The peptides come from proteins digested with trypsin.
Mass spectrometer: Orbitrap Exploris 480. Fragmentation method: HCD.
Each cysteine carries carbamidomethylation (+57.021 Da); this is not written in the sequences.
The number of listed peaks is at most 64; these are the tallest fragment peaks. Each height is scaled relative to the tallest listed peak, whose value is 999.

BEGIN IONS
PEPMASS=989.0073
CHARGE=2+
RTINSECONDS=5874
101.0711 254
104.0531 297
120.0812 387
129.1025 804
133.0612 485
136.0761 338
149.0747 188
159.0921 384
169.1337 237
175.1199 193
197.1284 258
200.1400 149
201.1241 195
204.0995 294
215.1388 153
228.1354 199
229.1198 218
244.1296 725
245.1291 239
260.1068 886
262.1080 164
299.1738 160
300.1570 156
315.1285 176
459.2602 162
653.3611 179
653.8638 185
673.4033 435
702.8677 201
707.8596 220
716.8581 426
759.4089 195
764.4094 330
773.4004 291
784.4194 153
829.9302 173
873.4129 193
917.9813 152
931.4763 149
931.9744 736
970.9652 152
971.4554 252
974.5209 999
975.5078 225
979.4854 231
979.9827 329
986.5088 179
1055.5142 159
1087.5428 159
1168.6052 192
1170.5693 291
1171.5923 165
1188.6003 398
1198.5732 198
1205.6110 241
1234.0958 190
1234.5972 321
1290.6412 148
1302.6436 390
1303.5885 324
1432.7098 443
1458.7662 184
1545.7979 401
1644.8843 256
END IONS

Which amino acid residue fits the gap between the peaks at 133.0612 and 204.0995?
The gap comes to 71.0383. The residue that fits is alanine (A), residue mass 71.0371.

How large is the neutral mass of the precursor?
Neutral mass = 2 × (m/z − 1.00728) = 1976.000 Da.

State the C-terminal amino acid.
Asparagine [N].

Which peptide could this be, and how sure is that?
YTIGSVDHITTPFIVEAN, probability 99%

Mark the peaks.
m/z 120.0812: Imm-F
m/z 133.0612: y1
m/z 136.0761: Imm-Y
m/z 204.0995: y2
m/z 244.1296: int(GSV)
m/z 300.1570: int(TTP)
m/z 315.1285: y3-18
m/z 459.2602: int(TPFI)
m/z 707.8596: b13-18^2
m/z 716.8581: b13^2
m/z 764.4094: b14-18^2
m/z 773.4004: b14^2
m/z 873.4129: b8
m/z 979.9827: precursor-18^2
m/z 986.5088: b9
m/z 1087.5428: b10
m/z 1170.5693: b11-18
m/z 1188.6003: b11
m/z 1432.7098: b13
m/z 1545.7979: b14
m/z 1644.8843: b15